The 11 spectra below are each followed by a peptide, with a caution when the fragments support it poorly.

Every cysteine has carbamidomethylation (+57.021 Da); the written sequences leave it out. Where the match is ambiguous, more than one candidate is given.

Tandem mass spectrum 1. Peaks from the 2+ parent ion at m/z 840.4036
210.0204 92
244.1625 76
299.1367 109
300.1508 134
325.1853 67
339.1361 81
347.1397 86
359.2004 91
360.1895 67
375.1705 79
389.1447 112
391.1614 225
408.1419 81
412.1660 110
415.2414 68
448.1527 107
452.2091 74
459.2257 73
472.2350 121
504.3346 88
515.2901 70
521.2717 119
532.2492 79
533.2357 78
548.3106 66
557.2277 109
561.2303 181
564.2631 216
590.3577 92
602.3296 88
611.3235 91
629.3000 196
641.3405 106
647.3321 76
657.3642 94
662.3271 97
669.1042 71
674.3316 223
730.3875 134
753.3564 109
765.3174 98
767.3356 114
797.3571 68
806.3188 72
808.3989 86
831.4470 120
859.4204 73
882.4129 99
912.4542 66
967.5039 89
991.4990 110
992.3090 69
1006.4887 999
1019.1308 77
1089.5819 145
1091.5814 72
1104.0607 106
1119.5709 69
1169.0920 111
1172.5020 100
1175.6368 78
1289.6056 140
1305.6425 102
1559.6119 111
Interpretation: TCIDALPLTMNSSEK [strong]
Labelled peaks:
TMN internal: 347.1397
b3: 375.1705
a5: 533.2357
b5: 561.2303
y5: 564.2631
b7-H2O: 753.3564
y9: 1006.4887
y10: 1119.5709
y12: 1305.6425

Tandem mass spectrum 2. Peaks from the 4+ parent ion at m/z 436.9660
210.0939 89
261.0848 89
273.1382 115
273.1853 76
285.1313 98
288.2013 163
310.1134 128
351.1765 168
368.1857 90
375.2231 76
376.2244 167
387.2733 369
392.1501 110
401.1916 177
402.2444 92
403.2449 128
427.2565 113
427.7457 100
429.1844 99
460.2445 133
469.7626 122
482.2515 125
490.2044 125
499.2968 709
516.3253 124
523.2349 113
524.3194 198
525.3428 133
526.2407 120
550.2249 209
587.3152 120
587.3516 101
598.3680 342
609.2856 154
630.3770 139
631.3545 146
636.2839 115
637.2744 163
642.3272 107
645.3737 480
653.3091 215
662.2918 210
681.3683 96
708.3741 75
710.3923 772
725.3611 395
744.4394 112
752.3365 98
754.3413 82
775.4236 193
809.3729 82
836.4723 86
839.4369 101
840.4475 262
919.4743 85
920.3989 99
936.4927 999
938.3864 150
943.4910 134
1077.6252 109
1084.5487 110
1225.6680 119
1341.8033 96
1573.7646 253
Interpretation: GPEPGSHFPEGEHVIR [strong]
Labelled peaks:
y2: 288.2013
y3: 387.2733
PGSHF internal: 526.2407
PEGEH internal: 550.2249
b7: 662.2918
y6: 710.3923
b8: 809.3729
y7: 839.4369
y8-NH3: 919.4743
y8: 936.4927
y14-NH3: 1573.7646

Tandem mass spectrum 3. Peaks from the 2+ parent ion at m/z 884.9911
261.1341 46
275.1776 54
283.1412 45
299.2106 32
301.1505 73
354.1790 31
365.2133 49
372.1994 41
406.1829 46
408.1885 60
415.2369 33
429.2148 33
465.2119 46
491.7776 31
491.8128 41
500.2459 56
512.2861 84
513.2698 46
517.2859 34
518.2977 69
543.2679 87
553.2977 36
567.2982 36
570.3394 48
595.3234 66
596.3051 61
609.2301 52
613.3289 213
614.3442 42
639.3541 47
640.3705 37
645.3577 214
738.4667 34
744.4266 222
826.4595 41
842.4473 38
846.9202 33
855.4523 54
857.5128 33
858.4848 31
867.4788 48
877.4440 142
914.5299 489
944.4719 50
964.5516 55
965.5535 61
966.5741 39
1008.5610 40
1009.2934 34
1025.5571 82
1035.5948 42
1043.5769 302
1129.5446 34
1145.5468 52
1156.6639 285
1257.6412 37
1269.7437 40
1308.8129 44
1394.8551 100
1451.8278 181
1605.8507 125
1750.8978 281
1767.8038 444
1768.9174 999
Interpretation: AQATQLLEGLVQELQK [strong]
Labelled peaks:
QAT-H2O internal: 283.1412
QAT internal: 301.1505
b4-H2O: 354.1790
b5: 500.2459
b6-H2O: 595.3234
b6-NH3: 596.3051
b6: 613.3289
y5: 645.3577
y6: 744.4266
b8: 855.4523
y7: 857.5128
y8: 914.5299
b10: 1025.5571
y9: 1043.5769
y10: 1156.6639
y11: 1269.7437
b15-NH3: 1605.8507

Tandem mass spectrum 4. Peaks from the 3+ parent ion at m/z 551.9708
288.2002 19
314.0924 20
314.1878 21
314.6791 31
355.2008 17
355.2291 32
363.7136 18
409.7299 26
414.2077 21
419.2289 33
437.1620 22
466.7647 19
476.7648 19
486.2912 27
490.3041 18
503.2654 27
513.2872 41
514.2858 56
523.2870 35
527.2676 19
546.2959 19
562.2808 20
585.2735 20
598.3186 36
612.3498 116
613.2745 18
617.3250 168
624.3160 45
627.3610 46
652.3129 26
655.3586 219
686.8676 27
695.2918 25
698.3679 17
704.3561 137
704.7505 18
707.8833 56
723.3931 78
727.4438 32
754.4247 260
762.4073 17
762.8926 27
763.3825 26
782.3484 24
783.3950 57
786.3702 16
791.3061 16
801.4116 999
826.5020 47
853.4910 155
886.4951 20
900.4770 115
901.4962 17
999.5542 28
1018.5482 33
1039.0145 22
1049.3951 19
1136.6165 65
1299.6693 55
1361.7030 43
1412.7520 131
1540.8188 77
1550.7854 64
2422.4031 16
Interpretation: LQLYHVVPSAEELR [very strong]
Labelled peaks:
y2: 288.2002
b3: 355.2291
b8-H2O++: 466.7647
y4: 546.2959
y5: 617.3250
a5: 627.3610
b5: 655.3586
y12-NH3++: 698.3679
y6: 704.3561
b6: 754.4247
y13-NH3++: 762.4073
y7-H2O: 783.3950
y7: 801.4116
b7: 853.4910
y8: 900.4770
y9: 999.5542
y10: 1136.6165
y11: 1299.6693
y12: 1412.7520
y13: 1540.8188

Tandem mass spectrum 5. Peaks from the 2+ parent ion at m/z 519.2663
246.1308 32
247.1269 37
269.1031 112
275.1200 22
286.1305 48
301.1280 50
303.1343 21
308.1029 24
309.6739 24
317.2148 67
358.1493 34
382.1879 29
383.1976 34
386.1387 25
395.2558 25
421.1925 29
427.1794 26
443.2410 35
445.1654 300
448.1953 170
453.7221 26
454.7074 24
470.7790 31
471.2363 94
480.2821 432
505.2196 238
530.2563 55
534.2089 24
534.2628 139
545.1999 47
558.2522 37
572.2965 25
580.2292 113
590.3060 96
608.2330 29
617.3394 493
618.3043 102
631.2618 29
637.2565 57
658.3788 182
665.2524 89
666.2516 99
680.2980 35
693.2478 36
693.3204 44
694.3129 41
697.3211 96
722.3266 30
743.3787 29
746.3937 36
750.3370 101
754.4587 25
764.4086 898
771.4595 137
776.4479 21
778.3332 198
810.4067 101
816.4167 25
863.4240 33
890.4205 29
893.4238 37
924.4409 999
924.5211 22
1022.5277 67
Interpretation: LCFHYGIK [very strong]
Labelled peaks:
a2: 246.1308
HY internal: 301.1280
y3: 317.2148
HYG internal: 358.1493
b3: 421.1925
CFH internal: 445.1654
FHY internal: 448.1953
HYGI internal: 471.2363
y4: 480.2821
FHYG internal: 505.2196
a4: 530.2563
b4: 558.2522
CFHY internal: 608.2330
y5: 617.3394
a6: 750.3370
y6: 764.4086
b6: 778.3332
y7: 924.4409

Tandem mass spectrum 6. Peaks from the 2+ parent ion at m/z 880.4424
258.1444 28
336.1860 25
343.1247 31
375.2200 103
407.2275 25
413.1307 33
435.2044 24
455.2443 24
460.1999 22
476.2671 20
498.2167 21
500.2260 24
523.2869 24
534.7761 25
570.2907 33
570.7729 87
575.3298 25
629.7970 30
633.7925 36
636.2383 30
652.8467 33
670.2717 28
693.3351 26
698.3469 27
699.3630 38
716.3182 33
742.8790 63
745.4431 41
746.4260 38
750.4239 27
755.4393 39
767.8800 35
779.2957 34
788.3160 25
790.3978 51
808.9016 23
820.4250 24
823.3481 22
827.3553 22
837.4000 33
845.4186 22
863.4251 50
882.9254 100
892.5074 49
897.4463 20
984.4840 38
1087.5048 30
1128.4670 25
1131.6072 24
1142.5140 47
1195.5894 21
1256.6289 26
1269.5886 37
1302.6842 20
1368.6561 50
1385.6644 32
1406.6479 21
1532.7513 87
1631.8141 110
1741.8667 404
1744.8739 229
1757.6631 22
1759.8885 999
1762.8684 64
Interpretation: QVCAGNTHFAVVTVEK [very strong]
Labelled peaks:
y2-H2O: 258.1444
y3: 375.2200
y4: 476.2671
b5-H2O: 498.2167
y5: 575.3298
b13++: 693.3351
b14++: 742.8790
y7: 745.4431
y8: 892.5074
b13-NH3: 1368.6561
b13: 1385.6644
y14: 1532.7513
y15: 1631.8141

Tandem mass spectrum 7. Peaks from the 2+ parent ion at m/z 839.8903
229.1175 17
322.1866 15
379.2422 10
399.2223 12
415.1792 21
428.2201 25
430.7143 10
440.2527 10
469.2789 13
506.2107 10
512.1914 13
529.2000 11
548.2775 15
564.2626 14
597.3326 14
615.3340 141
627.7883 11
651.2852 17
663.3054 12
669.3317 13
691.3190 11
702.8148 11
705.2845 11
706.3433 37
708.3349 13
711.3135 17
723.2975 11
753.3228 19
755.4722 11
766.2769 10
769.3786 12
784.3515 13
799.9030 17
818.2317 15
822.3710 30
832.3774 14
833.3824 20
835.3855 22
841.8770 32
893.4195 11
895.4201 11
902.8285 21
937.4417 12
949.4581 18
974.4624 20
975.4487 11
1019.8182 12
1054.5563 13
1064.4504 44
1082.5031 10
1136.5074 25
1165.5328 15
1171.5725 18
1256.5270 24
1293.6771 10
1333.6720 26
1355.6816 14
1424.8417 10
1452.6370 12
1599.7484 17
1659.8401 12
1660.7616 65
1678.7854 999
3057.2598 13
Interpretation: LDADKYENDPELEK [strong]
Labelled peaks:
b2: 229.1175
b4: 415.1792
y5: 615.3340
b6: 706.3433
b7: 835.3855
b9: 1064.4504
y9: 1136.5074
prec: 1678.7854

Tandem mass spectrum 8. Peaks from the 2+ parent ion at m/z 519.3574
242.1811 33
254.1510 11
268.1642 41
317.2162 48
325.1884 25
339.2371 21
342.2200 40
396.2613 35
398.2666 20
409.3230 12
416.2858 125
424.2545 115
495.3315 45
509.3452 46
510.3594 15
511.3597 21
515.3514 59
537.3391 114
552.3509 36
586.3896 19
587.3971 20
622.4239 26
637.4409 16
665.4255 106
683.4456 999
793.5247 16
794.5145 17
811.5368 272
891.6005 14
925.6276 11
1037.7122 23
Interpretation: LLKPAVVGIK [very strong]
Labelled peaks:
PAV internal: 268.1642
y3: 317.2162
LKP internal: 339.2371
y7++: 342.2200
KPAV internal: 396.2613
y4: 416.2858
PAVVG internal: 424.2545
y5: 515.3514
PAVVGI internal: 537.3391
y6: 586.3896
b6: 622.4239
y7: 683.4456
y8-NH3: 794.5145
y8: 811.5368
b9: 891.6005

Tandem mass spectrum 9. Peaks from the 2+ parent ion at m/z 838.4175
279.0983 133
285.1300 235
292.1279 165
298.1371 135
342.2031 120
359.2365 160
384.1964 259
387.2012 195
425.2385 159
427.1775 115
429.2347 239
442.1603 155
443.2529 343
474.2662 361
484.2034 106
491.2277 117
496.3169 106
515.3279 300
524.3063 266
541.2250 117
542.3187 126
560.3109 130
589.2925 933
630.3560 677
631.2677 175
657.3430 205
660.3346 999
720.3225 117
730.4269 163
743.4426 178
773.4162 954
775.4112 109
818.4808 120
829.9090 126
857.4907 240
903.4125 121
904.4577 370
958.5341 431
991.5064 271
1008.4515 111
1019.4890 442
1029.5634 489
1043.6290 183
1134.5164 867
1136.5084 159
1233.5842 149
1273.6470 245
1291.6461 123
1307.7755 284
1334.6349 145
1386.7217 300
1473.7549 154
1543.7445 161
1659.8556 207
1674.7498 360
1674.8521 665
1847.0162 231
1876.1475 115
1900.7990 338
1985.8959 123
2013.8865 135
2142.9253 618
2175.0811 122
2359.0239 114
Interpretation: SDSKAGAANTLSPSQNK [weak]; LLDTVDDMLANDIAR selected as M+1 [very weak]
Labelled peaks, assuming the first:
y6: 660.3346
y7: 773.4162
prec-NH3++: 829.9090
b10: 903.4125
y14: 1386.7217
y15: 1473.7549

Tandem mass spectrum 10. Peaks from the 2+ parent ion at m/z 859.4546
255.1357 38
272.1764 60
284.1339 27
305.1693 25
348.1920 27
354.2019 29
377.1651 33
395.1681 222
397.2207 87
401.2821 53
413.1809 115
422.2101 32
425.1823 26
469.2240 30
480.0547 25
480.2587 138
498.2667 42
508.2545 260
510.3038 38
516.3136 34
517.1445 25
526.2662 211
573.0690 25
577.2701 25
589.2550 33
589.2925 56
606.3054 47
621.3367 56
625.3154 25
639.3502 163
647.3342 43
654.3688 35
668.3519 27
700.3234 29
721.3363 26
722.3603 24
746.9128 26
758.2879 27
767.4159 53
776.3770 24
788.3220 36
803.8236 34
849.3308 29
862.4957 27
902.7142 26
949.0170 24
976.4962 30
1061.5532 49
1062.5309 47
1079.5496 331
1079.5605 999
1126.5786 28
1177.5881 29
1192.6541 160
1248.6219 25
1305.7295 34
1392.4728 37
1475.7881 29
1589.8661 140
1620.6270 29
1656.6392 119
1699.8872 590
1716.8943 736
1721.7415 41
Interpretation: EPWLLPSQHNDIIR [strong]
Labelled peaks:
b3-H2O: 395.1681
PWL internal: 397.2207
b3: 413.1809
b4-H2O: 508.2545
PWLL internal: 510.3038
y4: 516.3136
b4: 526.2662
b5-H2O: 621.3367
b5: 639.3502
y6: 767.4159
y9-H2O: 1061.5532
y9-NH3: 1062.5309
y9: 1079.5605
y10: 1192.6541
y11: 1305.7295

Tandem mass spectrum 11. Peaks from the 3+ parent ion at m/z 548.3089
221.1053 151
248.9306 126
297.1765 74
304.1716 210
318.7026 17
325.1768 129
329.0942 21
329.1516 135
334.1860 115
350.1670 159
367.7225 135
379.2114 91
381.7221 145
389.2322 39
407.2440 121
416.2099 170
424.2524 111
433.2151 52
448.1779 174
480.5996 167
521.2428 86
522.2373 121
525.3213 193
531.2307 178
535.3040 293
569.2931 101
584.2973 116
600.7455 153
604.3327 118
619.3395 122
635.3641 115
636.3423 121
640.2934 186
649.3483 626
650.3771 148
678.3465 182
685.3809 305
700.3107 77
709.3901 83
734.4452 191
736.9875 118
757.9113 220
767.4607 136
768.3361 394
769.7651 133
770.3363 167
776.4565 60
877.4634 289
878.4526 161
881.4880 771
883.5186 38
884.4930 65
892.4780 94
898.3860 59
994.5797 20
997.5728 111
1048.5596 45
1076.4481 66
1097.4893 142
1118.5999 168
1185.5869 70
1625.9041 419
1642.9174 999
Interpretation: RHIQNIDIQHLAGK [strong]
Labelled peaks:
b5++: 325.1768
b6++: 381.7221
b3: 407.2440
y5: 525.3213
b4: 535.3040
b10-H2O++: 619.3395
y6-NH3: 636.3423
b5: 649.3483
b7: 877.4634
y8: 881.4880
y9: 994.5797
b9: 1118.5999
prec: 1642.9174

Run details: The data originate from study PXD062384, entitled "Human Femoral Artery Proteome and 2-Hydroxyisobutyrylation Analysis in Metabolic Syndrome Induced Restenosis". The sample was obtained from Homo sapiens. The sample was digested using trypsin. The measurements were made on timsTOF Pro. Fragment peaks have been charge-reduced to 1+ wherever their charge could be determined.